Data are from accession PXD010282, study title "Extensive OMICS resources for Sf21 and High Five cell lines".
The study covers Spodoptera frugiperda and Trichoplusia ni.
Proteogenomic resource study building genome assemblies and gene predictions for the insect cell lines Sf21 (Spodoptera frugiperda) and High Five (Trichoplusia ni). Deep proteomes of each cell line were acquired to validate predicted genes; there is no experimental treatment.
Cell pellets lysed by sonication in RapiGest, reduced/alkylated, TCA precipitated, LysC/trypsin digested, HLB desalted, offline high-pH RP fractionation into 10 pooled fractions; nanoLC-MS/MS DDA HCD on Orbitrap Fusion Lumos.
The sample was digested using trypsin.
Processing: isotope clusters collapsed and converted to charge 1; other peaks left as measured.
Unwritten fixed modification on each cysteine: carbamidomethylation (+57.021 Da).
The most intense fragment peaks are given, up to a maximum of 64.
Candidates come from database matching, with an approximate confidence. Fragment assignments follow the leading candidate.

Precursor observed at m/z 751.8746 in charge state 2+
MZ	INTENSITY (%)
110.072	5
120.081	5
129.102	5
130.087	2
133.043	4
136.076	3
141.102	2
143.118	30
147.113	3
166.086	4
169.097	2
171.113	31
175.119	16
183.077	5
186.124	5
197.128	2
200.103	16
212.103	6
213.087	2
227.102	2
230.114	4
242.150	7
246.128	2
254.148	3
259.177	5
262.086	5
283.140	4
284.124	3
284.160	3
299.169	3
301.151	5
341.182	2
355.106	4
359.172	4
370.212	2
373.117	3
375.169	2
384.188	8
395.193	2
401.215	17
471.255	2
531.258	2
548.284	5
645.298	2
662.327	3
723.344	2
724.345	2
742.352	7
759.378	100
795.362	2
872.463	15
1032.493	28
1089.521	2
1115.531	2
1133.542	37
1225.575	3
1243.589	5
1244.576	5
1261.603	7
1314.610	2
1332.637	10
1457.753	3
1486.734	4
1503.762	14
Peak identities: [(175.119, "y1 +R"), (401.215, "y3 +PE"), (548.284, "y4 +F"), (662.327, "y5 +N"), (759.378, "y6 +P"), (872.463, "y7 +I"), (1032.493, "y8 +C"), (1133.542, "y9 +T"), (1261.603, "y10 +Q"), (1332.637, "y11 +A"), (171.113, "b2 +AV"), (242.150, "b3 +A"), (370.212, "b4 +Q"), (471.255, "b5 +T"), (384.188, "y3-NH3"), (531.258, "y4-NH3"), (645.298, "y5-NH3"), (742.352, "y6-NH3"), (1115.531, "y9-H2O"), (1243.589, "y10-H2O"), (1244.576, "y10-NH3"), (143.118, "a2"), (200.103, "internal-AQ"), (212.103, "internal-PN"), (227.102, "internal-PE"), (230.114, "internal-QT"), (262.086, "internal-TC"), (283.140, "internal-AQT-H2O"), (299.169, "internal-VAQ"), (301.151, "internal-AQT"), (359.172, "internal-PNF"), (375.169, "internal-TCI"), (120.081, "immonium F"), (133.043, "immonium C(cam)")]
Best match: AVAQTCIPNFPER
Posterior probability: 99%
Other contenders: n/a
Mods: only the fixed ones | Chemical formula: C65H103N19O20S | Theoretical neutral mass: 1501.7347 Da | Matched intensity: 80% | Backbone bonds with an ion: 10 of 12 | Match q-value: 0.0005 | Neutral mass: 1501.735 Da | Stretches of unproven order: A1-V2, P11-E12